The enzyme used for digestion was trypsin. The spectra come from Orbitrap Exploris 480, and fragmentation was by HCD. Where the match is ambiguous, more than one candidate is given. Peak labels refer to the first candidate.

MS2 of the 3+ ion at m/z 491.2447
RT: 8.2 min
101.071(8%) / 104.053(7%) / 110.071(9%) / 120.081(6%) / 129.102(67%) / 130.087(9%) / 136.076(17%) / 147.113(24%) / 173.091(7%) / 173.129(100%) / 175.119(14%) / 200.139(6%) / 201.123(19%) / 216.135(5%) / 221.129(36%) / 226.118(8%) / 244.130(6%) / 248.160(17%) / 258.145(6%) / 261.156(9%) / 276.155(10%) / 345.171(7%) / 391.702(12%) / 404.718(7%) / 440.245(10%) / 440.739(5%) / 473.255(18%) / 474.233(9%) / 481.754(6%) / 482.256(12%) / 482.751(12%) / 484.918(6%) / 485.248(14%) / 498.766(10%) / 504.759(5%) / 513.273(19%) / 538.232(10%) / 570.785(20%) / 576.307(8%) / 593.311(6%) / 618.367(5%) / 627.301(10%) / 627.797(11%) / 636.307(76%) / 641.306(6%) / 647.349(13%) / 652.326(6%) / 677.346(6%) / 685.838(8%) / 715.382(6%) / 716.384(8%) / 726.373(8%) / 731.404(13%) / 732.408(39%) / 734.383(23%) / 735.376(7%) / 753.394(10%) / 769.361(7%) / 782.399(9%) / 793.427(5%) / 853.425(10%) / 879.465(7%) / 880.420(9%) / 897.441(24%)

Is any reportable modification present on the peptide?
No, there is none to report.

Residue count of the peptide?
It has 13 residues.

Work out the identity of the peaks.
mz,ion
147.113,y1 +K
261.156,y2 +N
734.383,y7
897.441,y8 +Y
513.273,y9²⁺ +K
570.785,y10²⁺ +D
636.307,y11²⁺ +M
685.838,y12²⁺ +V
201.123,b2 +TV
129.102,y1-H2O
130.087,y1-NH3
244.130,y2-NH3
880.420,y8-NH3
504.759,y9-NH3²⁺
627.301,y11-H2O²⁺
627.797,y11-NH3²⁺
173.129,a2
538.232,int. MDKY
104.053,imm M
136.076,imm Y

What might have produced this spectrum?
TVMDKYGSSNKNK
Conf.: 0.99

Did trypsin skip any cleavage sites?
The count is 2, after K5 and K11.

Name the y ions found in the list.
y1, y2, y7, y8, y9, y10, y11 and y12.

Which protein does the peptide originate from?
DUF2853 domain-containing protein (Celly_2687, F0RAE1, Cellulophaga lytica), residues 81 to 93.

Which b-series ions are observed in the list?
b2.